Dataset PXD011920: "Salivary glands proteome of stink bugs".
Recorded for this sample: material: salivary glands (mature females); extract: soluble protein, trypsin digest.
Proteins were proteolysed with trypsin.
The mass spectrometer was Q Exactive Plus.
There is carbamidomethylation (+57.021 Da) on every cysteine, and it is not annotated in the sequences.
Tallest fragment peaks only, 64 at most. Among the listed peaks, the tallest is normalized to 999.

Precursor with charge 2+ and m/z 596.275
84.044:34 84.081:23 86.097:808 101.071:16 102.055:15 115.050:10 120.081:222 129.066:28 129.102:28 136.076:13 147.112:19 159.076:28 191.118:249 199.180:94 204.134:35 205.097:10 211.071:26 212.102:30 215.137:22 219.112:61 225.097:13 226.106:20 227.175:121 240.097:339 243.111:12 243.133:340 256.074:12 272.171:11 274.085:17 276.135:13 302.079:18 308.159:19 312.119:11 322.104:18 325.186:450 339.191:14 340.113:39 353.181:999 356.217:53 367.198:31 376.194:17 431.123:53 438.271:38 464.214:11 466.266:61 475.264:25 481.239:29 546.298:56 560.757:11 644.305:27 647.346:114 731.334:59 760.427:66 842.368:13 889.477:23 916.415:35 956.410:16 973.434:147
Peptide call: AFGGQSYNYGK (firm)
PTMs: none | Molecular formula: C54H74N14O17 | Calculated monoisotopic mass: 1190.5356 Da | Order not shown by the fragments: G4-Q5
Ions assigned:
* 84.044 = imm(Q-NH3)
* 84.081 = imm(K-NH3)
* 101.071 = imm(Q)
* 120.081 = imm(F)
* 129.102 = y1-H2O
* 136.076 = imm(Y)
* 147.112 = y1
* 191.118 = a2
* 204.134 = y2
* 219.112 = b2
* 276.135 = b3
* 367.198 = y3
* 464.214 = y4-NH3
* 481.239 = y4
* 560.757 = y10++
* 644.305 = y5
* 731.334 = y6
* 842.368 = y7-NH3
* 916.415 = y8
* 956.410 = y9-NH3
* 973.434 = y9